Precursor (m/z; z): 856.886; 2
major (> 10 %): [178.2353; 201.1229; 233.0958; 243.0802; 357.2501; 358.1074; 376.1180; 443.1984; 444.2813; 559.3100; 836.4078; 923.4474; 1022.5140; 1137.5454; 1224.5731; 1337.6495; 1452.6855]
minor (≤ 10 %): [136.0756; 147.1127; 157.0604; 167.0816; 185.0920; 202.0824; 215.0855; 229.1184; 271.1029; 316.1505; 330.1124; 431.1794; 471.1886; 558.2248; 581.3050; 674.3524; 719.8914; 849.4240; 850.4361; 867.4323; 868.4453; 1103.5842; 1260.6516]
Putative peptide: EMDISDVSYNDSPIK, probability 99%
Modified residues: none
Intensity explained: 84%
Protein: Uncharacterized protein LOC113502494 (LOC113502494, A0A7E5WGR5)
Measured neutral mass: 1711.757 Da
What each peak is: 136.0756 imm Y; 147.1127 y_1; 167.0816 internal SP-H2O; 185.0920 internal SP; 201.1229 internal IS; 229.1184 internal DI; 233.0958 a_2; 243.0802 b_2-H2O; 316.1505 internal DIS; 357.2501 y_3; 358.1074 b_3-H2O; 376.1180 b_3; 431.1794 internal DISD; 444.2813 y_4; 471.1886 b_4-H2O; 558.2248 b_5-H2O; 559.3100 y_5; 836.4078 y_7; 923.4474 y_8; 1022.5140 y_9; 1137.5454 y_10; 1224.5731 y_11; 1337.6495 y_12; 1452.6855 y_13

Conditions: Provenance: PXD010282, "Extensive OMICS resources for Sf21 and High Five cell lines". Species listed for the study: Spodoptera frugiperda and Trichoplusia ni. Sample details: strain: High Five; material: cells; extract: tryptic peptides, high pH reversed-phase prefractionated; method: MaxQuant Andromeda peak list, HCD FTMS. Proteins were digested with trypsin. Peaks come from MaxQuant's processed lists, in which most multiply charged fragments are given as 1+.